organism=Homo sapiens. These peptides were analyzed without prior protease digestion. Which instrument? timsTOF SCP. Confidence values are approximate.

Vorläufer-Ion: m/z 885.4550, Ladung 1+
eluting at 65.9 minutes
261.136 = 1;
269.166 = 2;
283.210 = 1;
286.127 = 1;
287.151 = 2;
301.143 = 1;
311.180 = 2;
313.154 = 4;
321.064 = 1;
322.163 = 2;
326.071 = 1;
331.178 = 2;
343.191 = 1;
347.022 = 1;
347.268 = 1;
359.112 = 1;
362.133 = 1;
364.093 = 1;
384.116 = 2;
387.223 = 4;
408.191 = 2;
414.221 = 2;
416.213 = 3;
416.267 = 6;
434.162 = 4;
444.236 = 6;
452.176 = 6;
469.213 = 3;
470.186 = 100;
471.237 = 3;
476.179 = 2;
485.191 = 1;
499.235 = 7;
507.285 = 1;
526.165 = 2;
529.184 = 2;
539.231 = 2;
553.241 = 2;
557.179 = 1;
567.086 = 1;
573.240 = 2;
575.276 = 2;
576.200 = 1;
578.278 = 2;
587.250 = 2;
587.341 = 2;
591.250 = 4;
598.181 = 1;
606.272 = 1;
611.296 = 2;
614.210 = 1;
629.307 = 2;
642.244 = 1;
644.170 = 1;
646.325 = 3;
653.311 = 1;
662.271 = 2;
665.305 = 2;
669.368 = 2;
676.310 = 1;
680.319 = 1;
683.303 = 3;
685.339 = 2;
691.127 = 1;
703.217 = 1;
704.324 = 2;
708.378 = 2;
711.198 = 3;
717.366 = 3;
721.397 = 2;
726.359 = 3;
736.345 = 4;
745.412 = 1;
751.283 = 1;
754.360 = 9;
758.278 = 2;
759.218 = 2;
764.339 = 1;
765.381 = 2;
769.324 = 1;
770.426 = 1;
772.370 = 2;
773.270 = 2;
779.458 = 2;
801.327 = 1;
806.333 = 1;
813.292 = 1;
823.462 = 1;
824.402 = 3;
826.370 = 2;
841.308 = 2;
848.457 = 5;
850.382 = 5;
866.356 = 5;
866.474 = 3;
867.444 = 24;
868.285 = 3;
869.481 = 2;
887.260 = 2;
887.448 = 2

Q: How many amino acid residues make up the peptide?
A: Residue count: 10.

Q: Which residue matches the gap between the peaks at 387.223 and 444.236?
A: The match is glycine (G): gap 57.013, residue mass 57.021.

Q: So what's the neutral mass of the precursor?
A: M = (m/z − 1.00728) × 1 = 884.448 Da.

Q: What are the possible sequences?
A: PAAAMGPSAL - near certain

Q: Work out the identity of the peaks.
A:
286.127 → int. MGP
311.180 → b4+
313.154 → int. GPSA
387.223 → y4+
444.236 → y5+
471.237 → a6+
499.235 → b6+
575.276 → y6+
578.278 → b7-H2O+
646.325 → y7+
665.305 → b8-H2O+
683.303 → b8+
717.366 → y8+
726.359 → a9+
736.345 → b9-H2O+
754.360 → b9+
867.444 → parent-H2O+

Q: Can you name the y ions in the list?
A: y4, y5, y6, y7 and y8.

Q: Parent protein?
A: THO complex subunit 3 (THOC3, Q96J01), residues 4 to 13.

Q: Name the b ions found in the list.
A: b4, b6, b8 and b9.